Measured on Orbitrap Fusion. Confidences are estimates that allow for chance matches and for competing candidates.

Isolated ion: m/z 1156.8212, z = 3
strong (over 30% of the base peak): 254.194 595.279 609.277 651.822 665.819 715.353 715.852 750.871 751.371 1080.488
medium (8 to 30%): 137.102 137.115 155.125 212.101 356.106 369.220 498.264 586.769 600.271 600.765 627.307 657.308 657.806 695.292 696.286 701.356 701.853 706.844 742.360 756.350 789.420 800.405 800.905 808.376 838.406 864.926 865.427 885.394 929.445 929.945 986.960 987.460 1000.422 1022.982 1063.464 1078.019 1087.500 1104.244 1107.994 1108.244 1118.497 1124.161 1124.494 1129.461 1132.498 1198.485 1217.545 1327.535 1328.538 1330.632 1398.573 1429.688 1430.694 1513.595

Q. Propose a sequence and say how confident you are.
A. C(cam)GSGPVHISGQHLVAVEEDAES(ph)EDEEEEDVK(+8) (0.99)

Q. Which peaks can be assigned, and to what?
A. 137.12 [y1-H2O]; 155.13 [y1]; 254.19 [y2]; 369.22 [y3]; 498.26 [y4]; 600.27 [b12-H2O^2]; 600.77 [b12-NH3^2]; 609.28 [b12^2]; 627.31 [y5]; 657.31 [b13-NH3^2]; 657.81 [b13-NH3^2 M+1]; 665.82 [b13^2]; 695.29 [b7]; 696.29 [b7 M+1]; 706.84 [b14-NH3^2]; 715.35 [b14^2]; 715.85 [b14^2 M+1]; 742.36 [b15-NH3^2]; 750.87 [b15^2]; 751.37 [b15^2 M+1]; 756.35 [y6]; 800.41 [b16^2]; 800.91 [b16^2 M+1]; 808.38 [b8]; 864.93 [b17^2]; 865.43 [b17^2 M+1]; 885.39 [y7]; 929.45 [b18^2]; 929.95 [b18^2 M+1]; 986.96 [b19^2]; 987.46 [b19^2 M+1]; 1000.42 [y8]; 1063.46 [b11-NH3]; 1080.49 [b11]; 1124.16 [p-H3PO4^3]; 1124.49 [p-H3PO4^3 M+1]; 1129.46 [y9]; 1198.49 [y10-H3PO4]; 1217.55 [b12]; 1327.54 [y11-H3PO4]; 1328.54 [y11-H3PO4 M+1]; 1330.63 [b13]; 1398.57 [y12-H3PO4]; 1429.69 [b14]; 1430.69 [b14 M+1]; 1513.60 [y13-H3PO4]

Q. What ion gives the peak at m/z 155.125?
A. m/z: 155.125 | Ion: y1 | Description: the last residue (K), charge 1+

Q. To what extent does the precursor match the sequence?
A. The calculated value is m/z 1156.8219, and the resulting error is -0.6 ppm.

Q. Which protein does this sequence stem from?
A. Nucleophosmin (NPM1, P06748), residues 104 to 134.

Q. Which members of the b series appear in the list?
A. b7, b8, b11, b12, b13, b14, b15, b16, b17, b18 and b19.